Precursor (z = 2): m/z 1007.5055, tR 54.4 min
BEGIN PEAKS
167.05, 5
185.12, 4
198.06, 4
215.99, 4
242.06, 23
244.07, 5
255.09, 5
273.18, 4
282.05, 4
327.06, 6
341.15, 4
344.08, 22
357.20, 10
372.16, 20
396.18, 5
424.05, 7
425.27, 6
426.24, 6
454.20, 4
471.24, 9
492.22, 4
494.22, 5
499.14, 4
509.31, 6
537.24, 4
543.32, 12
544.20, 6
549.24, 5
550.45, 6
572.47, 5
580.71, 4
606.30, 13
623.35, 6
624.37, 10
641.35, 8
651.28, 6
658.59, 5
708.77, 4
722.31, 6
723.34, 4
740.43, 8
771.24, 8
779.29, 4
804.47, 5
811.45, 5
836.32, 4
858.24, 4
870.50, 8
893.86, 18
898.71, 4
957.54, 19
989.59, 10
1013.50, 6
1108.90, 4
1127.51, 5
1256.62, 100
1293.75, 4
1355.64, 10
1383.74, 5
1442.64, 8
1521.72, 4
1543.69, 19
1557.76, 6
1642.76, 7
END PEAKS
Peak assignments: [(543.32, "y5"), (870.50, "y8 +PDD"), (957.54, "y9 +S"), (1256.62, "y12 +PSD"), (1355.64, "y13 +V"), (1442.64, "y14 +S"), (1543.69, "y15 +T"), (1642.76, "y16 +V"), (215.99, "b2 +(+57.02)-GT"), (273.18, "b3 +G"), (372.16, "b4 +V"), (471.24, "b5 +V"), (341.15, "y3-H2O"), (198.06, "b2-H2O"), (255.09, "b3-H2O"), (454.20, "b5-NH3"), (740.43, "b8-H2O"), (1127.51, "b12-NH3"), (344.08, "a4"), (641.35, "b7-H2O or y6-NH3")]
Candidate peptides:
1. (+57.02)-GTGVVTSVPSDSPDDIAALR: 70%
2. something else: 30%

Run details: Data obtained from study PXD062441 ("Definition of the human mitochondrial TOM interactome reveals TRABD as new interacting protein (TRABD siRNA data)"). The sample under study is from Homo sapiens. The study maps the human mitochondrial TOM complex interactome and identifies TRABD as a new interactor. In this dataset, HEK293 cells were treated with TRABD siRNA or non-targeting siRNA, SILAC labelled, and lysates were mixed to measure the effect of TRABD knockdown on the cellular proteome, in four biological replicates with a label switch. Recorded for this sample: strain: HEK293 Flp-In T-REx; material: whole cell lysate; medium: SILAC DMEM high glucose with 10% dialyzed FBS; time: 72 h after siRNA transfection; silac mix: TRABD siRNA versus non-targeting siRNA. The peptides come from proteins digested with trypsin. Instrument: Orbitrap Ascend; fragmentation: HCD. Expect fragment mass errors of up to 0.5 m/z.